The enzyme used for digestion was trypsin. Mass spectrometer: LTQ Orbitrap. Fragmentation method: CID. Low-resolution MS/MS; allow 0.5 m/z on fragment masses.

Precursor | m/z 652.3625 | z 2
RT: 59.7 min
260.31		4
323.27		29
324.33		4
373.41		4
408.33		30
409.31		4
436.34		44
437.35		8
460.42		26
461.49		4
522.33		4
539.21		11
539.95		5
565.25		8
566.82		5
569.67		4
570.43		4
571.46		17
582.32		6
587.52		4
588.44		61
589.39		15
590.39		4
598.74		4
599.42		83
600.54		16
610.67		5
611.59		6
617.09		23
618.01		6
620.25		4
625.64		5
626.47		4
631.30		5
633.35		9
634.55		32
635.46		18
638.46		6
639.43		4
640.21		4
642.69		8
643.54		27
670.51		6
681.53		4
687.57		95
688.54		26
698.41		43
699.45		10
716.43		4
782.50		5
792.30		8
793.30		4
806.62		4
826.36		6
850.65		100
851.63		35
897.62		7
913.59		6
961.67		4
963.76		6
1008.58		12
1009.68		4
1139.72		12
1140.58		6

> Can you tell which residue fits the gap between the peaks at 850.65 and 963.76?
A difference of 113.11 is observed; it matches leucine or isoleucine (L/I), residue mass 113.08.

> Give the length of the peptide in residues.
Residue count: 11.

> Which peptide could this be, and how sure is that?
EPNLYVQSILK [probable, 90%]

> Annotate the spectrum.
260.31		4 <y2>
323.27		29 <b3-18>
324.33		4 <?>
373.41		4 <y3>
408.33		30 <?>
409.31		4 <?>
436.34		44 <b4-18>
437.35		8 <?>
460.42		26 <y4>
461.49		4 <y4 M+1>
522.33		4 <?>
539.21		11 <?>
539.95		5 <?>
565.25		8 <?>
566.82		5 <?>
569.67		4 <?>
570.43		4 <y5-18>
571.46		17 <y5-17>
582.32		6 <?>
587.52		4 <?>
588.44		61 <y5>
589.39		15 <y5 M+1>
590.39		4 <?>
598.74		4 <?>
599.42		83 <b5-18>
600.54		16 <b5-18 M+1>
610.67		5 <?>
611.59		6 <?>
617.09		23 <?>
618.01		6 <?>
620.25		4 <?>
625.64		5 <?>
626.47		4 <?>
631.30		5 <?>
633.35		9 <?>
634.55		32 <?>
635.46		18 <?>
638.46		6 <?>
639.43		4 <?>
640.21		4 <?>
642.69		8 <?>
643.54		27 <precursor-18(2+)>
670.51		6 <y6-17>
681.53		4 <?>
687.57		95 <y6>
688.54		26 <y6 M+1>
698.41		43 <b6-18>
699.45		10 <?>
716.43		4 <b6>
782.50		5 <?>
792.30		8 <?>
793.30		4 <?>
806.62		4 <?>
826.36		6 <?>
850.65		100 <y7>
851.63		35 <y7 M+1>
897.62		7 <?>
913.59		6 <b8-18>
961.67		4 <?>
963.76		6 <y8>
1008.58		12 <?>
1009.68		4 <?>
1139.72		12 <b10-18>
1140.58		6 <b10-18 M+1>

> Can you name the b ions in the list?
b6.

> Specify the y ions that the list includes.
y2, y3, y4, y5, y6, y7 and y8.

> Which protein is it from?
Ral GTPase-activating protein subunit beta (Ralgapb, Q8BQZ4), residues 111 to 121.